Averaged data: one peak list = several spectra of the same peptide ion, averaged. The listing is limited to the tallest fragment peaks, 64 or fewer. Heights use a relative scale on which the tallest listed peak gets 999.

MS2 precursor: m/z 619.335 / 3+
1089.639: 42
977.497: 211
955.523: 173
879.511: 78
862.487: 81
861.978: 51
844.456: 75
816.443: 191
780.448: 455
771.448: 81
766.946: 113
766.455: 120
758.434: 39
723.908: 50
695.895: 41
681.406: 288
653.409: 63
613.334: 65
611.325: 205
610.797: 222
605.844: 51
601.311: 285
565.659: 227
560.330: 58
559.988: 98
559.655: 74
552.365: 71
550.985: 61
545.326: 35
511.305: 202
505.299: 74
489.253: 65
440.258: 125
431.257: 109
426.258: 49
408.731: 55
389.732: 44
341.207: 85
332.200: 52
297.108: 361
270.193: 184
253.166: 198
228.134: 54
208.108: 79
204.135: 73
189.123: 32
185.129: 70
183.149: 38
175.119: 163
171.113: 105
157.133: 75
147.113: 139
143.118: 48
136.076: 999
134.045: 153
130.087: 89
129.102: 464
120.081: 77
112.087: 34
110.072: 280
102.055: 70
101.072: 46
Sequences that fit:
1. IRPGKEPTPIKGDGLYD - confident
Mods: none; Molecular formula: C83H134N22O26; Backbone bonds with an ion: 9 of 16
Interpreted peaks: E immonium 102.055 | R-17 immonium 112.087 | y(1) 134.045 | Y immonium 136.076 | GL-28 internal 143.118 | GL internal 171.113 | b(3)-18(2+) 175.119 | b(2)-17 253.166 | b(2) 270.193 | y(2) 297.108 | b(6)-18(2+) 332.200 | b(6)(2+) 341.207 | b(7)(2+) 389.732 | b(8)-18(2+) 431.257 | b(8)(2+) 440.258 | y(9)(2+) 489.253 | b(10)(2+) 545.326 | b(5) 552.365 | prec-18(3+) 613.334 | a(6) 653.409 | b(6) 681.406 | b(14)(2+) 723.908 | b(15)-18(2+) 771.448 | b(15)(2+) 780.448 | b(16)(2+) 861.978 | b(8)-17 862.487 | b(8) 879.511 | y(9) 977.497 | b(10) 1089.639

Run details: The origin of the sample is Escherichia coli. Fragmentation by HCD.